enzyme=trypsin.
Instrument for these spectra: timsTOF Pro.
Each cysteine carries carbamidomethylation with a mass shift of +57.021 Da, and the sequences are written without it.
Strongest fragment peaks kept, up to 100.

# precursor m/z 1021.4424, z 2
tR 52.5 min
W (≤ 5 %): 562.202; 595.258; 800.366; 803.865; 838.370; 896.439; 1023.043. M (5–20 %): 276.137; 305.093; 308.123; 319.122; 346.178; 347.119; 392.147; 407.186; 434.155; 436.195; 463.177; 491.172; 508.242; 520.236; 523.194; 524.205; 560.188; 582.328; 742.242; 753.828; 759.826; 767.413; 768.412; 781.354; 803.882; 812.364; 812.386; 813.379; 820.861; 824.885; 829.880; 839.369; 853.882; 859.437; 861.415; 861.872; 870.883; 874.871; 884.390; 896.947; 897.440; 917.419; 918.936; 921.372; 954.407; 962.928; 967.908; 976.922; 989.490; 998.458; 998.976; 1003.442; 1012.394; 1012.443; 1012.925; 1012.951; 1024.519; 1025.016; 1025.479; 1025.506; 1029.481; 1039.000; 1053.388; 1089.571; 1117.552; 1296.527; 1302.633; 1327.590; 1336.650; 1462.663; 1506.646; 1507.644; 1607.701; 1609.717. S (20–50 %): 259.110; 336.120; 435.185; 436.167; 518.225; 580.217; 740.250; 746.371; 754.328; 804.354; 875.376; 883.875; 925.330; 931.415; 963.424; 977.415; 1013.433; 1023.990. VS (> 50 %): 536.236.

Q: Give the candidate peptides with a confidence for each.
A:
1. EGYVTPVKDQGQCGSCWA | 99%

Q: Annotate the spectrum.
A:
276.14 → y2
436.17 → y3
523.19 → y4
580.22 → y5
740.25 → y6
925.33 → y8
1053.39 → y9
1296.53 → y11
746.37 → b7
989.49 → b9
1117.55 → b10
1302.63 → b12
1462.66 → b13
803.87 → b15++
883.88 → b16++
976.92 → b17++
562.20 → y5-H2O
838.37 → y15-NH3++
874.87 → b16-H2O++
875.38 → b16-NH3++
967.91 → b17-H2O++
1012.44 → parent-H2O++
1012.93 → parent-NH3++
305.09 → internal CGS
491.17 → internal GSCW
977.42 → b17++ M+1
1012.95 → parent-H2O++ M+1

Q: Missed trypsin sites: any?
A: Missed cleavages: 1; C-terminal to K8.

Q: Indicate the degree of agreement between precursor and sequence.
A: A theoretical m/z of 1021.4408 puts the error at +1.6 ppm.

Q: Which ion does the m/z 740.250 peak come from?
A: The signal at m/z 740.250 is annotated y6: the last 6 residues (CGSCWA), charge 1+.